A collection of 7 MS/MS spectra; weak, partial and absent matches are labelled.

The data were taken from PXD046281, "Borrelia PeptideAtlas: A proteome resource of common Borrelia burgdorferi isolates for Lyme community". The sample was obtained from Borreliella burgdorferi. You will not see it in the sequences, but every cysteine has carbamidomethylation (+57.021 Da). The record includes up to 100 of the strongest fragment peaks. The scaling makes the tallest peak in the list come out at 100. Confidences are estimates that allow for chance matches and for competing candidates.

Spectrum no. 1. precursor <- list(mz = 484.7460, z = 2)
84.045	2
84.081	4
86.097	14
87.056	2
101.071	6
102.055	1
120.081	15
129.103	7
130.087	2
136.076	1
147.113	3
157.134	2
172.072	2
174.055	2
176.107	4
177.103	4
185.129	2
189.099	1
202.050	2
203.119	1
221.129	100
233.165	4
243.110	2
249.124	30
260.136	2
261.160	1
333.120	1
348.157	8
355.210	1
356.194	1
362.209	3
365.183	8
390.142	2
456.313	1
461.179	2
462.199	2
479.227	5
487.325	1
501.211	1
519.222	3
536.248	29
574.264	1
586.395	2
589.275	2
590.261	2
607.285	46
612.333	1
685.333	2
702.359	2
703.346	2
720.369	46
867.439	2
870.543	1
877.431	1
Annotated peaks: none made
Possible peptides: no peptide assigned

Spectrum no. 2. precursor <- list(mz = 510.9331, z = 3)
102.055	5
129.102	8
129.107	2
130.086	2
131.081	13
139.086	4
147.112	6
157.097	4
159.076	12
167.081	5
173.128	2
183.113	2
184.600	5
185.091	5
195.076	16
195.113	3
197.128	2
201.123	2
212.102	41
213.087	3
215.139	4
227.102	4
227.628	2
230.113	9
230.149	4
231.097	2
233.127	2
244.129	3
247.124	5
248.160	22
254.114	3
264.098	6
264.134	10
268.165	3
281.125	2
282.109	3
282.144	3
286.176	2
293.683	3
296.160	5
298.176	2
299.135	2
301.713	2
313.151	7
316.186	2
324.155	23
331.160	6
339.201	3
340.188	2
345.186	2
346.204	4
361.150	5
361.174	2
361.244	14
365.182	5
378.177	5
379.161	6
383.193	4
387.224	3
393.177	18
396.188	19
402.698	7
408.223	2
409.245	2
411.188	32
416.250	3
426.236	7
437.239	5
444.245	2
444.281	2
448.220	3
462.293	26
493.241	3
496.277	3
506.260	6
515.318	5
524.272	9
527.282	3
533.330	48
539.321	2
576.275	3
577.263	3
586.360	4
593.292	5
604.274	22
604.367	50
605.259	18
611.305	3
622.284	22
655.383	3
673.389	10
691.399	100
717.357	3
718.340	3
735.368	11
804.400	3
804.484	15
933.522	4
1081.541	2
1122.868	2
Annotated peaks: none made
Possible peptides: no peptide assigned

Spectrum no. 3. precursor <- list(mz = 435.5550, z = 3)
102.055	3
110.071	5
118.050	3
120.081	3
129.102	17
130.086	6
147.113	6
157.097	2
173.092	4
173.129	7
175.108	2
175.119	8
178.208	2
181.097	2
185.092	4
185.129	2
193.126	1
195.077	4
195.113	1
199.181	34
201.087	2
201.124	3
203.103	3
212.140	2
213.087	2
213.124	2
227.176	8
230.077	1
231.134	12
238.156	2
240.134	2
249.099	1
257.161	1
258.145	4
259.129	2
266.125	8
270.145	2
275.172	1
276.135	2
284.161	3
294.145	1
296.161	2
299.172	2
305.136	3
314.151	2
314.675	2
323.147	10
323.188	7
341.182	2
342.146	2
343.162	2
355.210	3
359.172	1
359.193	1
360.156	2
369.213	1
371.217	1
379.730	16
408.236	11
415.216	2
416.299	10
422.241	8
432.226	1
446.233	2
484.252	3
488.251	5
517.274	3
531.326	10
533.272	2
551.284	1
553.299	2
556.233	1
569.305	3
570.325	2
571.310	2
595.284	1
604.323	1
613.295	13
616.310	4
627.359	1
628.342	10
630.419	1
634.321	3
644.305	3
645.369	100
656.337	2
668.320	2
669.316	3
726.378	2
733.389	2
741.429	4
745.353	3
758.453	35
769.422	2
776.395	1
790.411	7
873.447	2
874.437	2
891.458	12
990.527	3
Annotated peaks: none made
Possible peptides: none found

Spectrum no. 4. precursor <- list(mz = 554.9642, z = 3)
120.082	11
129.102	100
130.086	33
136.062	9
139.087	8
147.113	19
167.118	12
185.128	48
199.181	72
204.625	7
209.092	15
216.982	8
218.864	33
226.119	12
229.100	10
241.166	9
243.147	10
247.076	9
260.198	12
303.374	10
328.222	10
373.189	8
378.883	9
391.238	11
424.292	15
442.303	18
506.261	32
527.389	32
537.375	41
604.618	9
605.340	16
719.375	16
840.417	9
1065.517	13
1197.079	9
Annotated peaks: none made
Possible peptides: unassigned

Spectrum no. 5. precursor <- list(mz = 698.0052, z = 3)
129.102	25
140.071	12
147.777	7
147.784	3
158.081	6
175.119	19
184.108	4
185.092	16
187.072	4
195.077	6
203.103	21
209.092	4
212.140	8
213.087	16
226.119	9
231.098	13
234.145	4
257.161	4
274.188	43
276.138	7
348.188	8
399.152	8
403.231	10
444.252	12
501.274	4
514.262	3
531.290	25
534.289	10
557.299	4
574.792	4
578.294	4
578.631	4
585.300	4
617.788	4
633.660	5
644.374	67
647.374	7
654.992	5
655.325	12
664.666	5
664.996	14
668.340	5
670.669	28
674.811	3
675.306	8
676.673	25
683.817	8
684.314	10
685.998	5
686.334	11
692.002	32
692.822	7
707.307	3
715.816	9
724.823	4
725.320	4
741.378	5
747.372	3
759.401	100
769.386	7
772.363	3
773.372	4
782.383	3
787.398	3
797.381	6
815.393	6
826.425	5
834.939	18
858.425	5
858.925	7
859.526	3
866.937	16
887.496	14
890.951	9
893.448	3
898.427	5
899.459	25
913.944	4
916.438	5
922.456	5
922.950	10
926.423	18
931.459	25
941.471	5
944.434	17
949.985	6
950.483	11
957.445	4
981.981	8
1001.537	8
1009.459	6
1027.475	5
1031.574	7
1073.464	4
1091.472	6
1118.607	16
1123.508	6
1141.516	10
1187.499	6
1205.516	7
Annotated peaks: none made
Possible peptides: unknown

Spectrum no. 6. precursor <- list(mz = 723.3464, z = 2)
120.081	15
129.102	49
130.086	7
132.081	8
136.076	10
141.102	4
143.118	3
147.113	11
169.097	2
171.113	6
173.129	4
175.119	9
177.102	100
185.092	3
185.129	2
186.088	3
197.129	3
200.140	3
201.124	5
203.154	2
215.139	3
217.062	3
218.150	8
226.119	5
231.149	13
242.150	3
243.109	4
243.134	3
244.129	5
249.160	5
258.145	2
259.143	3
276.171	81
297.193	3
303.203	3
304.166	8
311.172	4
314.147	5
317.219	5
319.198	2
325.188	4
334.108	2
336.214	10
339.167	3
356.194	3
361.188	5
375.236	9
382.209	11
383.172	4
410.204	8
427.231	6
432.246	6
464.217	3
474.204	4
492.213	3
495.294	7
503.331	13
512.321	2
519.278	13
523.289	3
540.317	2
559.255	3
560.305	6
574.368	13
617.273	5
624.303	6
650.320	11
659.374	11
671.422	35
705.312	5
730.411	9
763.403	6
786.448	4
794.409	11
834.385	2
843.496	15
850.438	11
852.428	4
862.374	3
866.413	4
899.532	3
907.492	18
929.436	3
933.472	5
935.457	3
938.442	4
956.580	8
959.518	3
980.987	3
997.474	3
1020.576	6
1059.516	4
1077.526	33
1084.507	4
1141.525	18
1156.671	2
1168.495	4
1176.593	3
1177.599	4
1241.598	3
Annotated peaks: none made
Possible peptides: no confident match

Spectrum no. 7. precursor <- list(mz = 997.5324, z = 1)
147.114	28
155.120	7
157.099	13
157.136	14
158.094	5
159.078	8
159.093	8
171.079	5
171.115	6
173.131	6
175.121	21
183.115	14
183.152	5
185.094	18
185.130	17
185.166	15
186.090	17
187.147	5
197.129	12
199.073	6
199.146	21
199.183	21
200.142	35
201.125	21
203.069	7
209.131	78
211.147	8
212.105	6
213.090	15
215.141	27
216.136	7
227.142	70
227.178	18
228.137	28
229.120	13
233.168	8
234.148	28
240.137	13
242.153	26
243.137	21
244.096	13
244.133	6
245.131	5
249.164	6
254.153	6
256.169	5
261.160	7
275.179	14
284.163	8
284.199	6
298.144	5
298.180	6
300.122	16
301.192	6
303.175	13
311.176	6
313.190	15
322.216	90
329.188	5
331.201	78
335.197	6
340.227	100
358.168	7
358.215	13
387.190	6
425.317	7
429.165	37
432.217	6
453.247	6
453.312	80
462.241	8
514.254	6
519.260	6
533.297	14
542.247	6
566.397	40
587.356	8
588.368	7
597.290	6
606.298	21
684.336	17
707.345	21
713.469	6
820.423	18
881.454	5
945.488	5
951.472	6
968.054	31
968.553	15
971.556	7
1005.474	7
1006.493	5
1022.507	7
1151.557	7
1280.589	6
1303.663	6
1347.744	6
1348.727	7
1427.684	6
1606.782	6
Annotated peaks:
mz,ion
147.114,y1
199.146,a2
227.142,b2
244.133,y2-18
340.227,b3
425.317,a4
453.312,b4
566.397,b5
Possible peptides: {"(+42.01)-AILIIS(+79.97)DK picked at isotope +3": 0.99}